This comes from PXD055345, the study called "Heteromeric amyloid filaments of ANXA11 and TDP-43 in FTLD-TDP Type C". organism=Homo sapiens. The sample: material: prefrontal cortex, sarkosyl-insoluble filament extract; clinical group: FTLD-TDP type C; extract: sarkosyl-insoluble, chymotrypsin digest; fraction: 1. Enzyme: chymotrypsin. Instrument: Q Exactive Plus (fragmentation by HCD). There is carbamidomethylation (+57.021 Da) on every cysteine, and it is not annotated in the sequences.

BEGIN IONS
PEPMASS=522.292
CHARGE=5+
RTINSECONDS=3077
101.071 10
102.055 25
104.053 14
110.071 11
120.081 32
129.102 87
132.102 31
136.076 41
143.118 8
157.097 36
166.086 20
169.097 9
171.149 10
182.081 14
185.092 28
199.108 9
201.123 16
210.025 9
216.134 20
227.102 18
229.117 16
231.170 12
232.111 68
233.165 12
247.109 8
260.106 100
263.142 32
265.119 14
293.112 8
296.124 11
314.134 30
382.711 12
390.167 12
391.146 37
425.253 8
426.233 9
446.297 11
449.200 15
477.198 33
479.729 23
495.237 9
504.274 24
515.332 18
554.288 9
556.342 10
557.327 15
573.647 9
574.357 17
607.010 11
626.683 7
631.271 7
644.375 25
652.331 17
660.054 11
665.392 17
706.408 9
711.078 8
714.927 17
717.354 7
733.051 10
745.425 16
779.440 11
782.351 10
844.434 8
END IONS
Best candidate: SPEYPGPSHRIKKTVQVEQSKVL
Estimated probability: 90%
PTMs: none
Chemical formula: C116H191N33O35
Intensity explained: 30%
Cleavages seen: 8 of 22
Neutral mass: 2606.424 Da
Stretches of unproven order: S1-P2, P5-G6, P7-E18, S20-K21
Labelled peaks:
mz,ion
136.08,imm(Y)
157.10,a(2)+
477.20,b(4)+
132.10,y(1)+
314.13,b(3)+
185.09,b(2)+
102.06,imm(E)
574.36,y(5)+
557.33,y(5)-NH3+
449.20,a(4)+
231.17,y(2)+
390.17,internal-PEY
296.12,b(3)-H2O+
446.30,y(4)+
110.07,imm(H)
101.07,imm(Q)
556.34,y(5)-H2O+
711.08,y(19)+++
631.27,b(6)+